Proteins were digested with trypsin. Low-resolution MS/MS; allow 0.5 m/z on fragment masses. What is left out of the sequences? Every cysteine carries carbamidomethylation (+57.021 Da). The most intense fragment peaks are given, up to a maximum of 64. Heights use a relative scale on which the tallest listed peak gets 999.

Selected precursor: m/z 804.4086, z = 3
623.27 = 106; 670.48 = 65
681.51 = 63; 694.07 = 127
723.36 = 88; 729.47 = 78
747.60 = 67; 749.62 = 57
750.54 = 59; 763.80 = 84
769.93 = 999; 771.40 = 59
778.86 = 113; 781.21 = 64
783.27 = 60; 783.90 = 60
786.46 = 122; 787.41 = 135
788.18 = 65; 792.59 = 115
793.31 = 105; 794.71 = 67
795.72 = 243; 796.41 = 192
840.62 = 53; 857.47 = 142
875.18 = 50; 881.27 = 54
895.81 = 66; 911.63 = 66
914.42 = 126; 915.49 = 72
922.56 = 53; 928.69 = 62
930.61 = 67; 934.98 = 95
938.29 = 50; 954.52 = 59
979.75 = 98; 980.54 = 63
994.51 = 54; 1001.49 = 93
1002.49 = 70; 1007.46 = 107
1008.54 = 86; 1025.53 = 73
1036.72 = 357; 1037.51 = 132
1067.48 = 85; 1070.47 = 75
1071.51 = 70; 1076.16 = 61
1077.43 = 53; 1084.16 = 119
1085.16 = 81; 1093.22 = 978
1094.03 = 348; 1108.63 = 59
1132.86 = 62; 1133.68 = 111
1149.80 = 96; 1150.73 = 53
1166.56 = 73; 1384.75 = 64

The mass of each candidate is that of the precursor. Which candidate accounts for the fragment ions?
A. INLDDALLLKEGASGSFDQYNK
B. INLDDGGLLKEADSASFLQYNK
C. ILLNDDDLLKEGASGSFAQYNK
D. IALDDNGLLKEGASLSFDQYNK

C
The b and y ions that match come to 5 for A, 7 for B, 18 for C and 5 for D.

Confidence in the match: 99%
Assignments:
y(5)	623.27
y(7)	857.47
y(8)	914.42
y(9)	1001.49
y(13)^2	694.07
y(14)^2	750.54
y(18)^2	979.75
y(19)^2	1036.72
y(20)^2	1093.22
y(21)^2	1149.80
b(9)	1025.53
b(12)^2	670.48
b(18)^2	930.61
b(19)^2	994.51
b(20)^2	1076.16
y(20)-H2O^2	1084.16
b(9)-H2O	1007.46
a(7)	771.40
b(20)-NH3^2 or b(20)-H2O^2	1067.48
y(8) 13C	915.49
y(9) 13C	1002.49